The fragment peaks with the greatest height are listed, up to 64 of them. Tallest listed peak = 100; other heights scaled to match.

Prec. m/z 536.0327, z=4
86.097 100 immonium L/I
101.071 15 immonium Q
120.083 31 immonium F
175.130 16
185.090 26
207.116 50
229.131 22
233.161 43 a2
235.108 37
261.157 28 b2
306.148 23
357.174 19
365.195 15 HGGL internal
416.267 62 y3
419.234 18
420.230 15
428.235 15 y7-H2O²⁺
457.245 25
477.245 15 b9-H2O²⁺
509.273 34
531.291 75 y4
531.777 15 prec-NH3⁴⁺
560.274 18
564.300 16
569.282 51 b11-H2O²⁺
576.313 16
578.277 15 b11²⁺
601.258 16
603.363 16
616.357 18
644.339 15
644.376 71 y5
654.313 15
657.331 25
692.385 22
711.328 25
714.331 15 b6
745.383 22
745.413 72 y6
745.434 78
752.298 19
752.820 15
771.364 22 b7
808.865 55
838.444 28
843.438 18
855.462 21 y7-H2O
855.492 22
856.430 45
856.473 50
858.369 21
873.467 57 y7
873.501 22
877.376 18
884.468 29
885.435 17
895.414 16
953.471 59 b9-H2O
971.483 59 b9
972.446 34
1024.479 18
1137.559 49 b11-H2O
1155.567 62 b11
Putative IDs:
1. IFC[Carbamidomethyl]VHGGLSPSIQTLDQIR (0.99)
Modified residues: carbamidomethylation on C3; Monoisotopic mass: 2140.1099 Da; Intensity explained: 49%; Taxon: Homo sapiens; Precursor neutral mass: 2140.102 Da; Order not shown by the fragments: I1-F2, C3-G6, L8-S9, P10-S11, Q17-R19

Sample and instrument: Sample origin: Homo sapiens. Tryptic digest of 4 µg cell lysate injected directly onto a 2 m, 100 µm i.d. monolithic silica C18 capillary column; 8 h gradient at 500 nL/min; TripleTOF 5600; triplicate measurements. Sample conditions: strain: induced pluripotent stem cell line 606A1, passage 46; material: cell lysate. Proteins were proteolysed with trypsin. The instrument in this experiment was TripleTOF 5600.